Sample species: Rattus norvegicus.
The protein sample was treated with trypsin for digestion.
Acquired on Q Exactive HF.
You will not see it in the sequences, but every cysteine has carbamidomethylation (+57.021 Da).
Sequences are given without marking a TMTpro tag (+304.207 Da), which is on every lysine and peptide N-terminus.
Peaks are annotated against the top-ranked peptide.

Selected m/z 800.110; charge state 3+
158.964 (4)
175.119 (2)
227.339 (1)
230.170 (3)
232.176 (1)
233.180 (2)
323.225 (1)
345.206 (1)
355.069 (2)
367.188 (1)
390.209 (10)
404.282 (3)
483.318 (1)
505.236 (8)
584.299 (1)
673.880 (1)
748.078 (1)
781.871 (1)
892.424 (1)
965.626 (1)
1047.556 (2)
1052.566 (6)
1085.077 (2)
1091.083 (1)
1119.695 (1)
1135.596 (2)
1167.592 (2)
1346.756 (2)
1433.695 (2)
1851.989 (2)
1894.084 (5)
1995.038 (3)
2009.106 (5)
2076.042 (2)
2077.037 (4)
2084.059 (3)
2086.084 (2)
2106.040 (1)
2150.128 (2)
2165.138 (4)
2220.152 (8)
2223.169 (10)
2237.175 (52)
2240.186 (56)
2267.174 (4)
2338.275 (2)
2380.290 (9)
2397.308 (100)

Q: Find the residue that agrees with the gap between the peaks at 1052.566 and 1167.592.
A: A gap of 115.026 fits aspartate (D), residue mass 115.027.

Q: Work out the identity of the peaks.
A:
390.209,y4
505.236,y5
1052.566,y7
2009.106,b9
1894.084,b8
1995.038,y12
404.282,b1
1433.695,y10
1167.592,y8
1346.756,b6
175.119,y1
673.880,b6++
965.626,b3
483.318,b3++
584.299,y8++
781.871,y11++

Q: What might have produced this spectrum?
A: VKEHEDKDDASGR (high, 99%)

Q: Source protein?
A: Calmodulin-regulated spectrin-associated protein 1 (Camsap1, D3Z8E6), residues 796 to 808 (other genes whose proteins hold it: 1).